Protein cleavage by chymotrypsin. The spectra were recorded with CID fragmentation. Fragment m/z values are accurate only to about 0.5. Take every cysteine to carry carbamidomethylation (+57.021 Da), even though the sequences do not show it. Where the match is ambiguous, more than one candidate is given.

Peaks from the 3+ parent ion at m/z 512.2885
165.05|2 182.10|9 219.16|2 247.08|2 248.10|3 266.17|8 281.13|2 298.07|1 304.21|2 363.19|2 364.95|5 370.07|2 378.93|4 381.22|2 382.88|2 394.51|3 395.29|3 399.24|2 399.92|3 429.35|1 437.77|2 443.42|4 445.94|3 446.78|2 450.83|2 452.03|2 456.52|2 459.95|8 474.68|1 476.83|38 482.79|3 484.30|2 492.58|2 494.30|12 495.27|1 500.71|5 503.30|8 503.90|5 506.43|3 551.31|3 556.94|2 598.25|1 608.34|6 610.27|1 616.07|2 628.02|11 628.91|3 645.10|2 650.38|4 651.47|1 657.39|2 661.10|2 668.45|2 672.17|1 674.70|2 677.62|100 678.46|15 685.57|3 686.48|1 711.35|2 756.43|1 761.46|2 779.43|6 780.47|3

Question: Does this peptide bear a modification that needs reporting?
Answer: No modifications to list.

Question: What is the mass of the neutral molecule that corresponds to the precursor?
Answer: 1533.844 Da, which is the difference m/z − 1.00728 multiplied by 3.

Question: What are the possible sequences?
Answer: KTGLQEVEVKAAVY 99%

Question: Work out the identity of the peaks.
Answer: 677.62 [b13++]; 628.02 [b12++]; 182.10 [y1]; 779.43 [y7]; 378.93 [b7++]; 443.42 [b8++]; 650.38 [y6]; 780.47 [y7 13C]; 551.31 [y5]; 657.39 [b6]; 281.13 [y2]; 556.94 [b10++]; 651.47 [y6 13C]

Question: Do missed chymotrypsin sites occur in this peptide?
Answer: The missed-cleavage count is 1, with no cut after L4.

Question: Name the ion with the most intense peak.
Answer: The ion b13++ accounts for m/z 677.62: the first 13 residues (KTGLQEVEVKAAV), charge 2+.